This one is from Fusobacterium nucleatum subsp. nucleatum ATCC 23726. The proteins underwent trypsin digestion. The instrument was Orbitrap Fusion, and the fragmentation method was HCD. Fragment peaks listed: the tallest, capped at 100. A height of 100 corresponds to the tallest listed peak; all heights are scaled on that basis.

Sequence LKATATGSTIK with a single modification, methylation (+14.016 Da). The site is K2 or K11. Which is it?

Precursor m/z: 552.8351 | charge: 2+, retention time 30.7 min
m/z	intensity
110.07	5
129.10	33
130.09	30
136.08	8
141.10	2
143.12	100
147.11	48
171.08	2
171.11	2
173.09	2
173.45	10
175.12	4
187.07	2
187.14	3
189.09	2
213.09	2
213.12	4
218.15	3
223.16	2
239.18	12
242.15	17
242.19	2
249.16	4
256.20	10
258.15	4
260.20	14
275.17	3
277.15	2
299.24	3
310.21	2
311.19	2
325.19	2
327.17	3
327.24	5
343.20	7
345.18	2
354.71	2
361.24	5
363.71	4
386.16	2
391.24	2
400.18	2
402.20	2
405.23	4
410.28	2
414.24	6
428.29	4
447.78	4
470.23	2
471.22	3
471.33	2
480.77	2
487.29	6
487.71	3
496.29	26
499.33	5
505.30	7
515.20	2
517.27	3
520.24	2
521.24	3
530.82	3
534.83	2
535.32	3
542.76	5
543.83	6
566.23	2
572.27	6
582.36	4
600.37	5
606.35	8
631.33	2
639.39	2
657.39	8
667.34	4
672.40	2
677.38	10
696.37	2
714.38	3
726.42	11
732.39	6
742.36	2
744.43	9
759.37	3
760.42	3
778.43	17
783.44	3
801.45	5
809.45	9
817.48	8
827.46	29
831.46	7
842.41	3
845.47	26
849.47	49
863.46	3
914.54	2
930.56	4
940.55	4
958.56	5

LK(me)ATATGSTIK, with K2 as the site. The signal assigned to y1 at 147.11, y8 at 778.43 and y9 at 849.47 is compatible with K2 and not with K11.

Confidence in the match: 0.90
What each peak is: 129.10 y1-H2O, 130.09 y1-NH3, 147.11 y1, 171.08 ST-H2O internal, 173.09 AT internal, 189.09 ST internal, 239.18 b2-NH3, 242.19 y2-H2O, 256.20 b2, 260.20 y2, 299.24 a3, 310.21 b3-NH3, 327.24 b3, 345.18 ATAT internal, 361.24 y3, 363.71 b8-H2O++, 410.28 b4-H2O, 414.24 b9-H2O++, 428.29 b4, 471.33 a5, 487.29 y5-H2O, 496.29 y10++, 499.33 b5, 505.30 y5, 543.83 precursor-H2O++, 582.36 b6-H2O, 600.37 b6, 606.35 y6, 639.39 b7-H2O, 657.39 b7, 677.38 y7, 726.42 b8-H2O, 744.43 b8, 760.42 y8-H2O, 778.43 y8, 817.48 a9, 827.46 b9-H2O, 831.46 y9-H2O, 845.47 b9, 849.47 y9, 930.56 a10, 940.55 b10-H2O, 958.56 b10